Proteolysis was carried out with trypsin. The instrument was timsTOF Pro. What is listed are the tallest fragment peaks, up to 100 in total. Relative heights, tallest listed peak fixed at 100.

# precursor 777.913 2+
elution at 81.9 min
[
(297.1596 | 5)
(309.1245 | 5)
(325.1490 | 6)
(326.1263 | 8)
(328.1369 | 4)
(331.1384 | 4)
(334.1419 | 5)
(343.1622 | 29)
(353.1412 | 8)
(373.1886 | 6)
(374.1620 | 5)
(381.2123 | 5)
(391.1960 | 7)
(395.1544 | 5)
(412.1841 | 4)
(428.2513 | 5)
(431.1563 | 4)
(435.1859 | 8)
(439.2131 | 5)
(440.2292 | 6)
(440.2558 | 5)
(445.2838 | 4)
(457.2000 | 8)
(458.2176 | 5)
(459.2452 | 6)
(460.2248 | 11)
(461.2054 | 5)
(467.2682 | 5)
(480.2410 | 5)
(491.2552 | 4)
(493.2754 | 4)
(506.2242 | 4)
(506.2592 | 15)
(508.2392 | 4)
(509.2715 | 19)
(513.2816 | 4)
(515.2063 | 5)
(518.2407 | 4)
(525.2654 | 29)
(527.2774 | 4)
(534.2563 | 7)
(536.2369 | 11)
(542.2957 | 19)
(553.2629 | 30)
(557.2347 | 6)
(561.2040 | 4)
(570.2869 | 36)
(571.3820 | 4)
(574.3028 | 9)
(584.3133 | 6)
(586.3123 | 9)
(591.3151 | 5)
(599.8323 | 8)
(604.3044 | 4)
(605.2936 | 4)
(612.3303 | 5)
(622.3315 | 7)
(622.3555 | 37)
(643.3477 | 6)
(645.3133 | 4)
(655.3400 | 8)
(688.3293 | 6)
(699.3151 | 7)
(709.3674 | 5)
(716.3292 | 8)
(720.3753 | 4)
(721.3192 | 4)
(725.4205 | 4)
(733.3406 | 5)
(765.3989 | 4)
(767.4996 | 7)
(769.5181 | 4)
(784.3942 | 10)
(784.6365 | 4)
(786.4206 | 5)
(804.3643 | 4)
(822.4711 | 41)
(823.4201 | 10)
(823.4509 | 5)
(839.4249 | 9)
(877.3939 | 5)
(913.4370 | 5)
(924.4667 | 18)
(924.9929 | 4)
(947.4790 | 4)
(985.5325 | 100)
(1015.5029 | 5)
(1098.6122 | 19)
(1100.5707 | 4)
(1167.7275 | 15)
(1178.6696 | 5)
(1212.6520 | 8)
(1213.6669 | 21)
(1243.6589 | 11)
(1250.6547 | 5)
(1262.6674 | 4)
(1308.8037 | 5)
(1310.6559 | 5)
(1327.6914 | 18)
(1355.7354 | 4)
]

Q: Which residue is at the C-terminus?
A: The residue is lysine (K).

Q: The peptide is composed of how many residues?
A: Peptide length = 13 residues.

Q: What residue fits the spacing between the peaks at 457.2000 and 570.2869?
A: The match is leucine or isoleucine (L/I): gap 113.0869, residue mass 113.0841.

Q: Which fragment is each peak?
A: 325.15 = b3-H2O, 343.16 = b3, 381.21 = y3, 391.20 = int. NLY, 457.20 = b4, 491.26 = y4-H2O, 493.28 = y8++, 506.22 = int. DNLY, 509.27 = y4, 542.30 = a5, 553.26 = b5-NH3, 570.29 = b5, 622.36 = y5, 655.34 = y11-H2O++, 716.33 = b6-NH3, 733.34 = b6, 822.47 = y7, 985.53 = y8, 1098.61 = y9, 1212.65 = y10, 1310.66 = y11-NH3, 1327.69 = y11

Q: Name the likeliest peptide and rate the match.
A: NIDNLYSLLQSFK (prob. 0.99)

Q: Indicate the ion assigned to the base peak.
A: That peak, m/z 985.5325, is y8: the last 8 residues (YSLLQSFK), charge 1+.

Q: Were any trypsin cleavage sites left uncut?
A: None.